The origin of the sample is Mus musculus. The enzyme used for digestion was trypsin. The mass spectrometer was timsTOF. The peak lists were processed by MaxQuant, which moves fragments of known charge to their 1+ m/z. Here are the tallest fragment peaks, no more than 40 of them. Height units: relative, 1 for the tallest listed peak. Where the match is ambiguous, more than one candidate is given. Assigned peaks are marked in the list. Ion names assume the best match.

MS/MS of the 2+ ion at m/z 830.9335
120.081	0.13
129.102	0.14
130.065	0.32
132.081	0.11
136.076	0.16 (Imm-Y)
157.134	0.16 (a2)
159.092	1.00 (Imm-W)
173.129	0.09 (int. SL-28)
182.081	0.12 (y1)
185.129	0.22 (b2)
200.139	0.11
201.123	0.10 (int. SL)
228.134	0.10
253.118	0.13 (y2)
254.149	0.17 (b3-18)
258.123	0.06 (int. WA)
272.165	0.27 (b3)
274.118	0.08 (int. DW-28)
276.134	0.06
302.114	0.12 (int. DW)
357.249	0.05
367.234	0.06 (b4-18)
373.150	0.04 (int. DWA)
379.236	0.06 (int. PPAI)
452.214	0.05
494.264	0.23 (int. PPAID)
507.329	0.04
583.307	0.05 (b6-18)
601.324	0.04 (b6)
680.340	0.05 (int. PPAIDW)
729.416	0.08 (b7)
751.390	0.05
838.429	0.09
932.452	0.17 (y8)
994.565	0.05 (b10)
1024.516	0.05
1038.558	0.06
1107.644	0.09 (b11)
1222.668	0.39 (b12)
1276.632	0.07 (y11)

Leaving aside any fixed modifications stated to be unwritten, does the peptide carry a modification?
Modifications to report: none.

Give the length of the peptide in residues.
A total of 15 residues.

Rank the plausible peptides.
LASLSEKPPAIDWAY
Match confidence: 0.99
Close rivals: nothing close

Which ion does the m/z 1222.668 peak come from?
m/z: 1222.668 | Ion: b12 | Description: the first 12 residues (LASLSEKPPAID), charge 1+

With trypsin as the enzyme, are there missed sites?
Zero.